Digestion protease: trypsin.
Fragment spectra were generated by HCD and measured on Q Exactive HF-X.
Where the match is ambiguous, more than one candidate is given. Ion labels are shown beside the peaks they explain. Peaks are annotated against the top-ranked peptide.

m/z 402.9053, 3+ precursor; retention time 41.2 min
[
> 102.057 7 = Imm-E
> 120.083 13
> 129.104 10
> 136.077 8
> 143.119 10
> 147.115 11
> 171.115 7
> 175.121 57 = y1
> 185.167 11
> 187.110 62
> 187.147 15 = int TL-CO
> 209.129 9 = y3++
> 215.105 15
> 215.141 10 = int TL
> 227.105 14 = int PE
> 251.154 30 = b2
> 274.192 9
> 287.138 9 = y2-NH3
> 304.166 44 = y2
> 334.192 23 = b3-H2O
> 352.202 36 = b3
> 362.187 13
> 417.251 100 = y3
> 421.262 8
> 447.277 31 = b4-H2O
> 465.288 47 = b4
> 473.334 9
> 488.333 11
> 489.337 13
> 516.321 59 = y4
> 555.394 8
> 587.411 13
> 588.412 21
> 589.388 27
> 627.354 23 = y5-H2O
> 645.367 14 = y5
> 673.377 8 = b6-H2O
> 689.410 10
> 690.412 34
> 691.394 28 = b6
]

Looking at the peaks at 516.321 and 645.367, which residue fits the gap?
The gap is 129.046, which matches glutamate (E), residue mass 129.043.

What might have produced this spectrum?
LHTLPEVIER
Certainty: high

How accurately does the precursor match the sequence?
The mass error is +14.3 ppm, as the calculated m/z is 402.8996.